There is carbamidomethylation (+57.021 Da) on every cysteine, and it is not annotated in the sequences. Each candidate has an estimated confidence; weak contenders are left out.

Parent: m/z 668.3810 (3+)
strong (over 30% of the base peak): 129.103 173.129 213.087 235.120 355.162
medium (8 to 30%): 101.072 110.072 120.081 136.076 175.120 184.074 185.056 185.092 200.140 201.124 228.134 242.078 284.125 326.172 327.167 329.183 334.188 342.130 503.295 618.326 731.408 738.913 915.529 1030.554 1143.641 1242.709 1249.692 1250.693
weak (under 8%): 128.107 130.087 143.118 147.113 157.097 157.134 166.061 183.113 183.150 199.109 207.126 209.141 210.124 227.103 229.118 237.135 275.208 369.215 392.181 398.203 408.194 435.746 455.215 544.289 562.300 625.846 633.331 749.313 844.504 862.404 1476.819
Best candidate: TVQVVPHVIDAIIDTINR (99%)
PTMs: none; Chemical formula: C89H151N25O27; Error: +0.0 ppm; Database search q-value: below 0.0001; Protein: CTP synthase (pyr-7, Q7RZV2); Observed mass: 2002.121 Da; Stretches of unproven order: T1-V2, P6-H7, A11-I12, T15-N17
Fragment annotation: 173.129: a2 | 503.295: y4 | 201.124: b2 | 731.408: y6 | 101.072: Imm-Q | 618.326: y5 | 1143.641: y10 | 1030.554: y9 | 334.188: internal-VPH | 915.529: y8 | 1242.709: y11 | 110.072: Imm-H | 175.120: y1 | 738.913: y13 2+ | 329.183: b3 | 562.300: internal-PHVID | 183.113: b2-H2O | 1476.819: y13

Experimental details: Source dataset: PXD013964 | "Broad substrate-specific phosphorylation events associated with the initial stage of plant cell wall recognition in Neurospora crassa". Material from Neurospora crassa was analysed. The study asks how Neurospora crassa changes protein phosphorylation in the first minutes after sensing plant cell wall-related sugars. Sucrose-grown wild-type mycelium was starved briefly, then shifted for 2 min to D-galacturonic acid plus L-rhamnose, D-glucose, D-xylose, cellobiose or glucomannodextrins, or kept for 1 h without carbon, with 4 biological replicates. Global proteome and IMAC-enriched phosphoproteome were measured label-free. Sample details: strain: FGSC 2489; genotype: wild type; medium: Vogel's salts, pre-grown on 2% sucrose; treatment: D-galacturonic acid + L-rhamnose; dose: 1 mM each; time: 2 minute. For digestion, trypsin was used. Instrument of acquisition: Q Exactive.